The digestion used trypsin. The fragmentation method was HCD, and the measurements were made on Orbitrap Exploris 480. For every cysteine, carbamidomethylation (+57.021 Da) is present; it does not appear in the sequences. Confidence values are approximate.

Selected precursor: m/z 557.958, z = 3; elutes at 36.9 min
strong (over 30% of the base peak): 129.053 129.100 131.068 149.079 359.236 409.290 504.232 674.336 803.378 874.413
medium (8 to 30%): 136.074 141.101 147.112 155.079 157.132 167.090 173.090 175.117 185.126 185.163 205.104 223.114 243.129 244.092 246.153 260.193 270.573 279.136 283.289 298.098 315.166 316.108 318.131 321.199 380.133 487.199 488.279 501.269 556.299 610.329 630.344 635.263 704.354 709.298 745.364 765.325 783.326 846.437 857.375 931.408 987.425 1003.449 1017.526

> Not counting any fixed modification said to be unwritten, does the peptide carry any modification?
No, nothing to report.

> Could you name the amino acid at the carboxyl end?
Arginine, i.e. R.

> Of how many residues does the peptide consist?
15 residues in total.

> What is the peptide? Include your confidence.
LAKDQIEAEDAEIAR
Conf.: 99%

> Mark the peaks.
a2 at 157.132, y1 at 175.117, b2 at 185.126, y2 at 246.153, int. AED-H2O at 298.098, int. AED at 316.108, y3 at 359.236, y4 at 488.279, b5 at 556.299, y6 at 674.336, y7 at 803.378, y8-NH3 at 857.375, y8 at 874.413, y9 at 1003.449

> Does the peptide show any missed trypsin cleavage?
The sequence shows 1: after K3.